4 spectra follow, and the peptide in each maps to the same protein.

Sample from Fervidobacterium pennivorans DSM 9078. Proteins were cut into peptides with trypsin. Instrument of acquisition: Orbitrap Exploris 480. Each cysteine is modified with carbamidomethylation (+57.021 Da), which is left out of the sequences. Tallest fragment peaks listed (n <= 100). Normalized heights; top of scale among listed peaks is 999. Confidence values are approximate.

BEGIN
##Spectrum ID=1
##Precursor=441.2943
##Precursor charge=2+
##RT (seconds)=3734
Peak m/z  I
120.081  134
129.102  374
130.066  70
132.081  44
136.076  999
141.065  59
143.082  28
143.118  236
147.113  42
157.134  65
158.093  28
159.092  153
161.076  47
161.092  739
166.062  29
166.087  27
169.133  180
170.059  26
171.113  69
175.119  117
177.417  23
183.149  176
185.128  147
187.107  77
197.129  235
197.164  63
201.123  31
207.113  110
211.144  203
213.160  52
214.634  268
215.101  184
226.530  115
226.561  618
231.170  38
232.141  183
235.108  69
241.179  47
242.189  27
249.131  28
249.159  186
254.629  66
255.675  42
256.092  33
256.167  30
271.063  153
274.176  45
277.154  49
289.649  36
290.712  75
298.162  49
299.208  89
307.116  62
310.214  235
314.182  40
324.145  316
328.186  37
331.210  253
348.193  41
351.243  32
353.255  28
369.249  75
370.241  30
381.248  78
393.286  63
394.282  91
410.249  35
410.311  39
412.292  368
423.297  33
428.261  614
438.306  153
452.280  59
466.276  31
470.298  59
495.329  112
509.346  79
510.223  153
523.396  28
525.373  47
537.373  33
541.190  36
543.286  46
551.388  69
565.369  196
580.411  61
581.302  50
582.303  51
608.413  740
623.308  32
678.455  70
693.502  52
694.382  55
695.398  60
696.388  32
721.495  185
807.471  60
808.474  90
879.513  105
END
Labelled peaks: [(161.092, "y2 +AA"), (274.176, "y3 +I"), (470.298, "y5 +PV"), (171.113, "b2 +AV"), (299.208, "b3 +K"), (412.292, "b4 +I"), (509.346, "b5 +P"), (608.413, "b6 +V"), (721.495, "b7 +I"), (143.082, "y2-H2O"), (256.167, "y3-H2O"), (394.282, "b4-H2O"), (143.118, "a2"), (693.502, "a7"), (310.214, "int(IPV)"), (381.248, "int(PVIA)"), (423.297, "int(IPVI)"), (438.306, "int(VKIP)")]
Potential peptides:
* AVKIPVIAA - 98%

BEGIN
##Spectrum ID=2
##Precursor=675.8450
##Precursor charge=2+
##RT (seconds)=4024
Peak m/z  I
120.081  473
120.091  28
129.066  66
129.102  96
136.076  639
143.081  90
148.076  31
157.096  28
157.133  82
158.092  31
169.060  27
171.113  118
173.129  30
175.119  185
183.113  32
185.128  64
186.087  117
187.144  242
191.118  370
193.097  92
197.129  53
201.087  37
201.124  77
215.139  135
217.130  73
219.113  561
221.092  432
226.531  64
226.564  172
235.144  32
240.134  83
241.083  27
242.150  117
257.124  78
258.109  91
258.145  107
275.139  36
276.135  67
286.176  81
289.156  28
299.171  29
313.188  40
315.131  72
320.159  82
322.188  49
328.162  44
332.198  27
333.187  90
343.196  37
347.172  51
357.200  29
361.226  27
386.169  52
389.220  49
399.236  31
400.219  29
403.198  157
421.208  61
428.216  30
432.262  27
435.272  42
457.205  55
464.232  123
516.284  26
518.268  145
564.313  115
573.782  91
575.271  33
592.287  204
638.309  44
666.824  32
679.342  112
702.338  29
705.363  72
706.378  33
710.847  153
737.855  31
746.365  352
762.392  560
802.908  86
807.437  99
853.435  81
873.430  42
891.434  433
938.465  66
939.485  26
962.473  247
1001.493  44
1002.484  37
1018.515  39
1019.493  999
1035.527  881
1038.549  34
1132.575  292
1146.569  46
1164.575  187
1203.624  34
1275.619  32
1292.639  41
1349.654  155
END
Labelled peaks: [(175.119, "y1 +R"), (333.187, "y3 +GT"), (464.232, "y4 +M"), (592.287, "y5 +Q"), (705.363, "y6 +I"), (762.392, "y7 +G"), (891.434, "y8 +E"), (962.473, "y9 +A"), (1019.493, "y10 +G"), (1132.575, "y11 +L"), (1203.624, "y12 +A"), (219.113, "b2 +FA"), (332.198, "b3 +L"), (389.220, "b4 +G"), (1018.515, "b10"), (158.092, "y1-NH3"), (873.430, "y8-H2O"), (191.118, "a2"), (361.226, "a4"), (129.066, "int(GA)"), (157.133, "int(AL-CO)"), (171.113, "int(LG)"), (185.128, "int(AL)"), (201.087, "int(AE)"), (242.150, "int(IQ)"), (258.109, "int(GAE)"), (299.171, "int(GIQ)"), (313.188, "int(ALGA)"), (315.131, "int(GAEG)"), (428.216, "int(EGIQ)"), (120.081, "imm F")]
Potential peptides:
* FALGAEGIQMGTR - 99%

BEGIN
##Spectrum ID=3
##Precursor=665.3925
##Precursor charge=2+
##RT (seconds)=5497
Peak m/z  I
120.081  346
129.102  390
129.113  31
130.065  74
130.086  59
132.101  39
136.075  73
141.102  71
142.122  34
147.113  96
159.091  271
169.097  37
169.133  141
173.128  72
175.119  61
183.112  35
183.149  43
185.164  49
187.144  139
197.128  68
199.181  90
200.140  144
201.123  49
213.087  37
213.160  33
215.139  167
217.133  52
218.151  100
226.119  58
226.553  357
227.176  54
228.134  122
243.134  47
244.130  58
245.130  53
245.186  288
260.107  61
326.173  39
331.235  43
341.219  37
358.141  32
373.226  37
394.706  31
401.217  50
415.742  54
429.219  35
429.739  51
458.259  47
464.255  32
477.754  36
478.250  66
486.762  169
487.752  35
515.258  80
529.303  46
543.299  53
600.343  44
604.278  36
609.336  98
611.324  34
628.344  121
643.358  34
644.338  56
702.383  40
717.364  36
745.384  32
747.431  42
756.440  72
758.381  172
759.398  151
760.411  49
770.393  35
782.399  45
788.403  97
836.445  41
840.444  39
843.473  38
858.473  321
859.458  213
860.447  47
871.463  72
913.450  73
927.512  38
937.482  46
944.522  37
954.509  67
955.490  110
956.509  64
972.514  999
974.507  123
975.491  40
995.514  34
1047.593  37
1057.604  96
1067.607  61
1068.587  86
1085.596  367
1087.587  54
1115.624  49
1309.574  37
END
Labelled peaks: [(132.101, "y1 +L"), (245.186, "y2 +I"), (215.139, "b2 +LT"), (458.259, "b4 +DK"), (702.383, "b6 +PF"), (759.398, "b7 +G"), (858.473, "b8 +V"), (429.739, "b8++"), (972.514, "b9 +N"), (486.762, "b9++"), (1085.596, "b10 +I"), (543.299, "b10++"), (227.176, "y2-H2O"), (600.343, "y11-NH3++"), (197.128, "b2-H2O"), (954.509, "b9-H2O"), (955.490, "b9-NH3"), (477.754, "b9-H2O++"), (478.250, "b9-NH3++"), (187.144, "a2"), (944.522, "a9"), (1057.604, "a10"), (200.140, "int(NI-CO)"), (217.133, "int(PF-CO)"), (228.134, "int(NI)"), (244.130, "int(DK)"), (245.130, "int(PF)"), (341.219, "int(NII)"), (373.226, "int(KPF)"), (401.217, "int(PFGV)"), (515.258, "int(PFGVN)"), (628.344, "int(PFGVNI)"), (120.081, "imm F")]
Potential peptides:
* LTDKPFGVNIIL - 99%

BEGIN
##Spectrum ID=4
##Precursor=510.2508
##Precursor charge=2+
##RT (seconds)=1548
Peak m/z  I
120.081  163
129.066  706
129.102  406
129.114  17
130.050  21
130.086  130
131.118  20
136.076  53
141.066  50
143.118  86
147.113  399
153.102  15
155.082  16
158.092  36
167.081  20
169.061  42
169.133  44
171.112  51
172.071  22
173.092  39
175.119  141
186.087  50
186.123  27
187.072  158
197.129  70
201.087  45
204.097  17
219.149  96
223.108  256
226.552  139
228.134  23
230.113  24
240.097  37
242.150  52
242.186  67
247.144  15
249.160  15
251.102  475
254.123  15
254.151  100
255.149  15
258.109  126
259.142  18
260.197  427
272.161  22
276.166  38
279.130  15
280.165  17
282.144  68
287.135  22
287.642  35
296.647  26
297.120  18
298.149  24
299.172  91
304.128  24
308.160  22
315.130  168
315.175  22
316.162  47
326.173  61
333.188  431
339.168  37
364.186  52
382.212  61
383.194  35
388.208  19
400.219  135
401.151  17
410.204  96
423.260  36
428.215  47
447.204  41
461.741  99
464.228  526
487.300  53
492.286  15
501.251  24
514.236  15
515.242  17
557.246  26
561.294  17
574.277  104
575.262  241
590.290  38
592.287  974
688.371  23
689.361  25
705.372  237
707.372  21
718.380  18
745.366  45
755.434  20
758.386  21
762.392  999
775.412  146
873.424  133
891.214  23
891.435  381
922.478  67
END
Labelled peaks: [(175.119, "y1 +R"), (276.166, "y2 +T"), (333.188, "y3 +G"), (464.228, "y4 +M"), (592.287, "y5 +Q"), (296.647, "y5++"), (705.372, "y6 +I"), (762.392, "y7 +G"), (891.435, "y8 +E"), (129.066, "b2 +GA"), (258.109, "b3 +E"), (315.130, "b4 +G"), (428.215, "b5 +I"), (158.092, "y1-NH3"), (259.142, "y2-NH3"), (315.175, "y3-H2O"), (316.162, "y3-NH3"), (447.204, "y4-NH3"), (574.277, "y5-H2O"), (575.262, "y5-NH3"), (287.642, "y5-H2O++"), (745.366, "y7-NH3"), (873.424, "y8-H2O"), (240.097, "b3-H2O"), (297.120, "b4-H2O"), (410.204, "b5-H2O"), (230.113, "a3"), (287.135, "a4"), (400.219, "a5"), (143.118, "int(GI-CO)"), (169.061, "int(EG-H2O)"), (171.112, "int(GI)"), (173.092, "int(AE-CO)"), (187.072, "int(EG)"), (201.087, "int(AE)"), (242.150, "int(IQ)"), (299.172, "int(GIQ)"), (129.114, "imm R")]
Potential peptides:
* GAEGIQMGTR - 99%

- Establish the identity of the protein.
  Enoyl-(Acyl-carrier-protein) reductase II (Ferpe_0889, H9UBV8).

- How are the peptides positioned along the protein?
  LTDKPFGVNIIL (65-76), AVKIPVIAA (164-172), FALGAEGIQMGTR (185-197), GAEGIQMGTR (188-197).

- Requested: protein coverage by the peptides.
  11% of the sequence (34 out of 315 residues).